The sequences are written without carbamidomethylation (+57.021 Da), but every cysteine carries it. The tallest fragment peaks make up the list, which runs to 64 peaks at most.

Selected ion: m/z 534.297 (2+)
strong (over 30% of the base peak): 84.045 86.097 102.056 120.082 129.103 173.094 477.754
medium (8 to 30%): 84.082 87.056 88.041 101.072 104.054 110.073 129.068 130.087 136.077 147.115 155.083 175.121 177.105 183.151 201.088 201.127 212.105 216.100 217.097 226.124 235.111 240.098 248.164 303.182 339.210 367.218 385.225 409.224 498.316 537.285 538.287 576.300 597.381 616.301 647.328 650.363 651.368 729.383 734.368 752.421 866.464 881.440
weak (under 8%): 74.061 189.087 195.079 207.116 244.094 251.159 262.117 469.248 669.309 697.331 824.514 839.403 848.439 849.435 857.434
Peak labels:
147.12  y1
616.30  y5
729.38  y6
857.43  y7
477.75  y8^2+
339.21  b3
129.10  y1-18
130.09  y1-17
469.25  y8-17^2+
183.15  a2
84.05  immonium E-18
84.08  immonium K-17
86.10  immonium L/I
87.06  immonium N
101.07  immonium Q
102.06  immonium E
Proposed peptide: LPQLPNEEK, 90%
Mods: none; Formula: C47H78N12O16; Intensity explained: 36%; Backbone bonds with an ion: 5 of 8; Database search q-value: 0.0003; From protein: Centrosomal protein of 170 kDa (CEP170, Q5SW79); Protein positions: 645-653; Organism: Homo sapiens

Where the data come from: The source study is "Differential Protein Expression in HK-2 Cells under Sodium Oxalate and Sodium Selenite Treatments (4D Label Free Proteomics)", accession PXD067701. The origin of the sample is Homo sapiens. Conditions of this sample: strain: HK-2; material: cells. Digested with trypsin. The instrument in this experiment was Q Exactive; ions were fragmented by HCD.